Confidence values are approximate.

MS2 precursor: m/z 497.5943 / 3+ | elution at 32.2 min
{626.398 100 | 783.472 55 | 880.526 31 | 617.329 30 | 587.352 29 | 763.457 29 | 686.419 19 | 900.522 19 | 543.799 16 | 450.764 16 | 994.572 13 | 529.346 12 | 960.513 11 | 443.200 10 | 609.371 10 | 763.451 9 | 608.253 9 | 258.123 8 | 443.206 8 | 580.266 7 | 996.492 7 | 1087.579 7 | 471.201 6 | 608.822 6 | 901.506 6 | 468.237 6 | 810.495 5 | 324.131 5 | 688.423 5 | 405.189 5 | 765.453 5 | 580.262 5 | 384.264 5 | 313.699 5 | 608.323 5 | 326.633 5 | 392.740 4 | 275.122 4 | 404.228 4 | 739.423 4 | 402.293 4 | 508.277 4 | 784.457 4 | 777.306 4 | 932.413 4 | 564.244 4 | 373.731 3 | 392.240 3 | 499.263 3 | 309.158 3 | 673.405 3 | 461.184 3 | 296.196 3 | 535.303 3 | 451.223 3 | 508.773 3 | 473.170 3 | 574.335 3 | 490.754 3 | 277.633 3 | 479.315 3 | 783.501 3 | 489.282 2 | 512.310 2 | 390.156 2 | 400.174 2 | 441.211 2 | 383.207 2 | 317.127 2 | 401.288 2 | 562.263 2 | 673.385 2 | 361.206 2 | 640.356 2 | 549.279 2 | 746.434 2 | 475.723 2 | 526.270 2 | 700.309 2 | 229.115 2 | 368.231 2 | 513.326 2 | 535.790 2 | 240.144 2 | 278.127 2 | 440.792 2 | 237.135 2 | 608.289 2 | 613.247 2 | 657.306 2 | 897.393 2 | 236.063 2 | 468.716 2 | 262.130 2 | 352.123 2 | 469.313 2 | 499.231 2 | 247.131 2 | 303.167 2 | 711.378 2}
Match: AWFADHHPQILR (confidence 99%)
Chemical formula: C70H99N21O16; Calculated monoisotopic mass: 1489.7579 Da; Cleavages seen: 8 of 11; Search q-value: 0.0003; Source protein: Glycerophosphoryl diester phosphodiesterase (CCNA_02240, A0A0H3C9X0); Protein positions: 159-170; Peptide ends: one end was not made by the enzyme; Order not shown by the fragments: A1-W2, I10-R12
Assigned peaks:
m/z 258.123: b2
m/z 313.699: y5²⁺
m/z 324.131: ADH internal
m/z 384.264: y3-NH3
m/z 401.288: y3
m/z 405.189: b3
m/z 450.764: y7²⁺
m/z 471.201: FADH internal
m/z 499.263: y8-H2O²⁺
m/z 508.277: y8²⁺
m/z 512.310: y4-NH3
m/z 529.346: y4
m/z 543.799: y9²⁺
m/z 608.323: y10-H2O²⁺
m/z 608.822: y10-NH3²⁺
m/z 609.371: y5-NH3
m/z 617.329: y10²⁺
m/z 626.398: y5
m/z 746.434: y6-NH3
m/z 763.457: y6
m/z 900.522: y7

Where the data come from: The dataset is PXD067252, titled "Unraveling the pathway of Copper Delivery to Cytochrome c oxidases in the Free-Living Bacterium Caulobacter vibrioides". Sampled organism(s): Caulobacter vibrioides NA1000. Sample conditions: strain: NA1000; material: whole cells. Peptides were produced with trypsin as the protease. MS used: timsTOF Pro.